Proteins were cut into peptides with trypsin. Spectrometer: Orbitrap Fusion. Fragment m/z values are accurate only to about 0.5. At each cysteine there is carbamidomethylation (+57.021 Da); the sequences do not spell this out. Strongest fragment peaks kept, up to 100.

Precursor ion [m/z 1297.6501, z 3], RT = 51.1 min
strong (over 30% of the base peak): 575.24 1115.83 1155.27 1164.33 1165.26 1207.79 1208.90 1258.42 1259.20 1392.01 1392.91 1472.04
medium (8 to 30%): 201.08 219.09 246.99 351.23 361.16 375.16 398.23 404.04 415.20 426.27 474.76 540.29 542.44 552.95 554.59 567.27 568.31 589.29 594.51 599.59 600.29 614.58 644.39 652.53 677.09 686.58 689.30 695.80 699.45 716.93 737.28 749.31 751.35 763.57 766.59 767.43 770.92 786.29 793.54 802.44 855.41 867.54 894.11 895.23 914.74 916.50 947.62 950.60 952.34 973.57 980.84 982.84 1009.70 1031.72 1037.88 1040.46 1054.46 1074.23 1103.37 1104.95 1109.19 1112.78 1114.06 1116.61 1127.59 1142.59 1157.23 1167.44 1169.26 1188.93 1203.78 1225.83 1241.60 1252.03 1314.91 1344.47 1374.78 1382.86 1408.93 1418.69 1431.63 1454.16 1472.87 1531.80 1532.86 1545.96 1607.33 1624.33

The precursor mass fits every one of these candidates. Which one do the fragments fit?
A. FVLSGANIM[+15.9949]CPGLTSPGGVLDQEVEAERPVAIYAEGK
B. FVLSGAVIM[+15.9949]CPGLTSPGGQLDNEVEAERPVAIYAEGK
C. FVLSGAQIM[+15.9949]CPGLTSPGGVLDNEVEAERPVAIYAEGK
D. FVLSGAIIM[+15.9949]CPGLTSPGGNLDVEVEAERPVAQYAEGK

A - FVLSGANIM[+15.9949]CPGLTSPGGVLDQEVEAERPVAIYAEGK. b and y ion matches: 25 for A, 13 for B, 14 for C and 14 for D.

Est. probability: 99%
Identified fragments:
mz,ion
404.04,y4
567.27,y5
751.35,y7
947.62,y9
652.53,y12^2
716.93,y13^2
1531.80,y14
766.59,y14^2
1115.83,y21^2
1164.33,y22^2
1207.79,y23^2
1258.42,y24^2
1314.91,y25^2
1392.01,y27^2
1472.04,y28^2
246.99,b2
575.24,b6
689.30,b7
802.44,b8
1155.27,y22-18^2
219.09,a2
1532.86,y14 iso1